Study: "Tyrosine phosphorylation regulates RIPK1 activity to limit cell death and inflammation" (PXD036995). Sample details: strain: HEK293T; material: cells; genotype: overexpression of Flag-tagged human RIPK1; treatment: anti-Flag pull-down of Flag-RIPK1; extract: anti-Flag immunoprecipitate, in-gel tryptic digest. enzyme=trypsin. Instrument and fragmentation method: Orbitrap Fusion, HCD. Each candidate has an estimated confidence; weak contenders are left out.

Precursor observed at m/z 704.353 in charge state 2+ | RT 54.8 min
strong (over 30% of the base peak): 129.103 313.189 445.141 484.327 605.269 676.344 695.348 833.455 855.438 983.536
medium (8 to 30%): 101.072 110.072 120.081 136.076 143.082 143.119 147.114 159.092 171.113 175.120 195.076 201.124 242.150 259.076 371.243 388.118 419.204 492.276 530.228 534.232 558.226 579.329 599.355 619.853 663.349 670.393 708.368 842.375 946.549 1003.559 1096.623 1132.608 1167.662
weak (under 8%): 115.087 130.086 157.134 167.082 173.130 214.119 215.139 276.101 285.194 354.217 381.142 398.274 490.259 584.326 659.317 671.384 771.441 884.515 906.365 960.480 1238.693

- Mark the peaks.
  175.120 [y1 +R], 371.243 [y3 +PV], 484.327 [y4 +I], 599.355 [y5 +D], 670.393 [y6 +A], 833.455 [y7 +Y], 946.549 [y8 +I], 1003.559 [y9 +G], 1132.608 [y10 +E], 276.101 [b2 +QM[Oxidation]], 354.217 [y3-NH3], 259.076 [b2-NH3], 388.118 [b3-NH3], 445.141 [b4-NH3], 558.226 [b5-NH3], 906.365 [b8-H2O], 101.072 [a1], 695.348 [precursor-H2O²⁺], 136.076 [Imm-Y]

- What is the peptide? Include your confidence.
  QM[Oxidation]EGIYADIPVR [99%]
Likely also present: GLAAIKFEGAIYR/2 at m/z 704.91, with 171.113 [b2], 242.150 [b3], 313.189 [b4], 579.329 [y5], 708.368 [y6], 855.438 [y7], 983.536 [y8], 1096.623 [y9], 1167.662 [y10], 1238.693 [y11]